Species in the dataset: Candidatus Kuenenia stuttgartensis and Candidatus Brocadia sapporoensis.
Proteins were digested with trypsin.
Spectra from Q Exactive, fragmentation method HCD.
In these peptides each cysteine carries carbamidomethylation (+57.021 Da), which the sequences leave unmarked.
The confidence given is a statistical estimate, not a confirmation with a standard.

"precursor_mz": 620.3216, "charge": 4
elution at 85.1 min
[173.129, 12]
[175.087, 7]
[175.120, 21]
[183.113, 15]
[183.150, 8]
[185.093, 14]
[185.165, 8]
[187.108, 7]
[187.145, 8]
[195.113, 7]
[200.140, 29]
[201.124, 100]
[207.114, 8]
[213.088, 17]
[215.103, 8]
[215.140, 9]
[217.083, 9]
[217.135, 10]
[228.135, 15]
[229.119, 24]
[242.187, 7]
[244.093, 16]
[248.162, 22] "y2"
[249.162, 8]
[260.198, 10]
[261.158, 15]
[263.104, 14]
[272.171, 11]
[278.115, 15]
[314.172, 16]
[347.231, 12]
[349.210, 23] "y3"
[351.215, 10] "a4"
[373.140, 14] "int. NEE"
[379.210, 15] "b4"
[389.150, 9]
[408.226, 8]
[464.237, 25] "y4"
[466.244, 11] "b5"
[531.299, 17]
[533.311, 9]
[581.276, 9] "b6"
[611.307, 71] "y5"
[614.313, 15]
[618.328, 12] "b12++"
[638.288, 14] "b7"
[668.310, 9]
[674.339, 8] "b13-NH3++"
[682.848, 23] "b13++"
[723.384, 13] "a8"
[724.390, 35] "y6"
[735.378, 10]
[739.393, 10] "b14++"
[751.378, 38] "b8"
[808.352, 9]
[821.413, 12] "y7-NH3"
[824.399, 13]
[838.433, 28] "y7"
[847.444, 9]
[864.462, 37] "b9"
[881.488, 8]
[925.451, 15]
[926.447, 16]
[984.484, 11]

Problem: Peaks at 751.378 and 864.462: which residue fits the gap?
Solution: Between the peaks lies a gap of 113.084, matching leucine or isoleucine (L/I), for which the residue mass is 113.084.

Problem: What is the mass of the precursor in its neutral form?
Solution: 2477.257 Da, from (m/z − 1.00728) × 4.

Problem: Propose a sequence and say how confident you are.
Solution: AGIHSDGLLKNEEIYNIFDTTK - 0.99

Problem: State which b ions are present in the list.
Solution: b4, b5, b6, b7, b8, b9, b12, b13 and b14.

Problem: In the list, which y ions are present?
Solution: y2, y3, y4, y5, y6 and y7.

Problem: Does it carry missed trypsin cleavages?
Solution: 1: after K10.